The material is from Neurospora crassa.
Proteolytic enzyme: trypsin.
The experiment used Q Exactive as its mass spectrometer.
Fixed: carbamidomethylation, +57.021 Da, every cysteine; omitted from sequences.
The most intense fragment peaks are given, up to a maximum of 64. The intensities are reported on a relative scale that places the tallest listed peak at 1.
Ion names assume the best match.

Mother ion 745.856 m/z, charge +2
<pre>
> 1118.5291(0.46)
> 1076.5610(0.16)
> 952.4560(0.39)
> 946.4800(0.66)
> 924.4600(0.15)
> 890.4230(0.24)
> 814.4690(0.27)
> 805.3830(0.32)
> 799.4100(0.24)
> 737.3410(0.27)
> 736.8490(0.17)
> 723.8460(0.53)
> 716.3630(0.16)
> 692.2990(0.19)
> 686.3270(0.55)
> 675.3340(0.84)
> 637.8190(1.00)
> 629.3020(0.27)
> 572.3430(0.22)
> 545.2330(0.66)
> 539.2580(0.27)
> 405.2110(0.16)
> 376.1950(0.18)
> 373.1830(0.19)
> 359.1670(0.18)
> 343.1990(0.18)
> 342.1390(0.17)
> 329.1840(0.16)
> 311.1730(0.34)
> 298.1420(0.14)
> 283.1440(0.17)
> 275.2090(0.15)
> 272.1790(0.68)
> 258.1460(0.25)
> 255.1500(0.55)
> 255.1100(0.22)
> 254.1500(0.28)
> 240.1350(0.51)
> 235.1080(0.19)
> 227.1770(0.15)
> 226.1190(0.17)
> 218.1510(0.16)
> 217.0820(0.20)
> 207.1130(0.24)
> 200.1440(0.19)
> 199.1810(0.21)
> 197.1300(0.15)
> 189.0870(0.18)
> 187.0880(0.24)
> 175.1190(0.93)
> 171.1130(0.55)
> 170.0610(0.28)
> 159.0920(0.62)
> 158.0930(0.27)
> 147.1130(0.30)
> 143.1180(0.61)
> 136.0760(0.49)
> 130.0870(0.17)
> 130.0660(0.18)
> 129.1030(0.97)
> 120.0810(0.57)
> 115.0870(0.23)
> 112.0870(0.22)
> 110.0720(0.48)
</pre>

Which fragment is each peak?
y1 +R (175.12), y3 +SN (376.20), y4 +Y (539.26), y5 +F (686.33), y6 +I (799.41), y7 +F (946.48), y9 +GD (1118.53), y10^2 +R (637.82), b2 +TD (217.08), b3 +R (373.18), b5 +GD (545.23), b6 +F (692.30), b7 +I (805.38), b8 +F (952.46), y1-17 (158.09), y3-17 (359.17), y10-17^2 (629.30), a2 (189.09), a8 (924.46), parent-18^2 (736.85), parent-17^2 (737.34), immonium R-17 (112.09), immonium F (120.08), immonium Y (136.08)

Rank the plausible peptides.
TDRGDFIFYSNR
Certainty: high